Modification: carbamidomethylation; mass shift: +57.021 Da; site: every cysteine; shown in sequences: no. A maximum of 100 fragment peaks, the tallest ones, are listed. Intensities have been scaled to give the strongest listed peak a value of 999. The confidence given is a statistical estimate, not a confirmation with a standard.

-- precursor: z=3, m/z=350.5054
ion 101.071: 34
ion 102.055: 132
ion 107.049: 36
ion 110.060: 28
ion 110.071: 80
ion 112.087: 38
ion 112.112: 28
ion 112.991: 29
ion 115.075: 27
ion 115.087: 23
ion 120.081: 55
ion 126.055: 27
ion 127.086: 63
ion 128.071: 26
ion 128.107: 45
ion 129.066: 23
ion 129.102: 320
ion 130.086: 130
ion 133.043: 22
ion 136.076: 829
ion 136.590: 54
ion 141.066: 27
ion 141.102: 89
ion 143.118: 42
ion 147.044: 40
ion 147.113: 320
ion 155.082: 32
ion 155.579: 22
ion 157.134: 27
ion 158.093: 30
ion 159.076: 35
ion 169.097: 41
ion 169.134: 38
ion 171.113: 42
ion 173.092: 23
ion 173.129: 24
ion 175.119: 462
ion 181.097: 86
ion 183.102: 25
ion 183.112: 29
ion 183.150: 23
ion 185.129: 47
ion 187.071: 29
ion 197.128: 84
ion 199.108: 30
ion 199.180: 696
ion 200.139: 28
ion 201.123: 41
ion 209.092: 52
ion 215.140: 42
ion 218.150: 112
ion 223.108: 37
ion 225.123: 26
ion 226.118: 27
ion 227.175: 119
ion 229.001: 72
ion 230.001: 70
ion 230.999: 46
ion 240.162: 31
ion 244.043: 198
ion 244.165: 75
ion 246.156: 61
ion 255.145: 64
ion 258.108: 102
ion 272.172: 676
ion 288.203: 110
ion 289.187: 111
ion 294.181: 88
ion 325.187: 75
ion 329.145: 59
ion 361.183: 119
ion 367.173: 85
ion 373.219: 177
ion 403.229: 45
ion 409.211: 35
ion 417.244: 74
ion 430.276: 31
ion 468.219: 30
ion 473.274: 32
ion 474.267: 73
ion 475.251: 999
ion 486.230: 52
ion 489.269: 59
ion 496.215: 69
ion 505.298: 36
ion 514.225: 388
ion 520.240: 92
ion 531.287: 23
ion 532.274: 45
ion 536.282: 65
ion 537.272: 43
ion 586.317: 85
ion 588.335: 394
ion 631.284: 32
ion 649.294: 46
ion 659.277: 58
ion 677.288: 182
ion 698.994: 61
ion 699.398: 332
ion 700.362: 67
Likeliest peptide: [+42.0106]-ERGEYTPR
Match confidence: low, 40%
Neutral mass: 1048.494 Da
Peak identities: 102.055 is imm(E), 112.087 is imm(R-NH3), 136.076 is imm(Y), 136.590 is y2^2+, 155.579 is b2-H2O^2+, 158.093 is y1-NH3, 175.119 is y1, 255.145 is y2-NH3, 272.172 is y2, 367.173 is b3-H2O, 373.219 is y3, 486.230 is a4, 496.215 is b4-H2O, 514.225 is b4, 536.282 is y4, 649.294 is a5, 659.277 is b5-H2O, 677.288 is b5

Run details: Taxonomy: Nicotiana benthamiana. The sample: material: leaf nuclear fractions and isolated Cajal bodies; extract: fluorescence-activated sorted nuclei and particles, crosslink reversed; method: label-free, Orbitrap Exploris 480, top20 HCD; pooled peak list. The proteins had been digested by trypsin. These are deconvoluted peaks, so an ion of higher charge, the precursor included, can appear at its 1+ m/z.